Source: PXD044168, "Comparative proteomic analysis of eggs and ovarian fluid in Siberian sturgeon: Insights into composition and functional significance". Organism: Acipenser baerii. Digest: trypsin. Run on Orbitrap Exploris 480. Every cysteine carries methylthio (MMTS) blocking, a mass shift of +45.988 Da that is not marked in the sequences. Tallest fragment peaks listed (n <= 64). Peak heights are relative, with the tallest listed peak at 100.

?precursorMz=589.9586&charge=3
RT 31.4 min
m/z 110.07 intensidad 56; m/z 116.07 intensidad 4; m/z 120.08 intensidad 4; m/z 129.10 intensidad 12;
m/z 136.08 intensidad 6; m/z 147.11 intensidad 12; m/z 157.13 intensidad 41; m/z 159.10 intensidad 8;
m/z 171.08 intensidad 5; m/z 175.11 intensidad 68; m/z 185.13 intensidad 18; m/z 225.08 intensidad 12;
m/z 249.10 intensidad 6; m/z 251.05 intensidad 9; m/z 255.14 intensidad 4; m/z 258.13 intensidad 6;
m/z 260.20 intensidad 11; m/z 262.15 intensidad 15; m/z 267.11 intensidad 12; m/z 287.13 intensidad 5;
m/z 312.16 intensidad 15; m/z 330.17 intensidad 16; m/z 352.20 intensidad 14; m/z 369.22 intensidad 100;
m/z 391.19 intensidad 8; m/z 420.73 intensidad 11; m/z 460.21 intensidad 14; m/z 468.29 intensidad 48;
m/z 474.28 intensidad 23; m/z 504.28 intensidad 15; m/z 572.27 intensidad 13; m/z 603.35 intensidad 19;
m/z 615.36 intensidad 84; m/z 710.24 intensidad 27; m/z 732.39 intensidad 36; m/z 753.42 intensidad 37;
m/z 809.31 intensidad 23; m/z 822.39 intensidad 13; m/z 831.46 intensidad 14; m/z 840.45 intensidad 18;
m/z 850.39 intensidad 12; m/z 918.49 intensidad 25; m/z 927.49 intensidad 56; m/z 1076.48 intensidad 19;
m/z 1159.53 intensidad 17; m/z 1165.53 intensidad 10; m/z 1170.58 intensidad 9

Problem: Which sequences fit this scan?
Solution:
- AIEHFN[Deamidated]HSVEVIESR	high

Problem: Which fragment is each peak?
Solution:
110.07 → Imm-H
120.08 → Imm-F
185.13 → b_2
262.15 → y_2
330.17 → internal IES
391.19 → y_3
460.21 → b_8-H2O^2
504.28 → y_4
603.35 → y_5
732.39 → y_6
822.39 → a_7
831.46 → y_7
850.39 → b_7
918.49 → y_8
1165.53 → b_10
1170.58 → y_10

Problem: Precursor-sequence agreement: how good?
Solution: The theoretical value, m/z 589.9602, yields a relative error of -2.7 ppm.

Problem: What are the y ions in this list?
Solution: y2, y3, y4, y5, y6, y7, y8 and y10.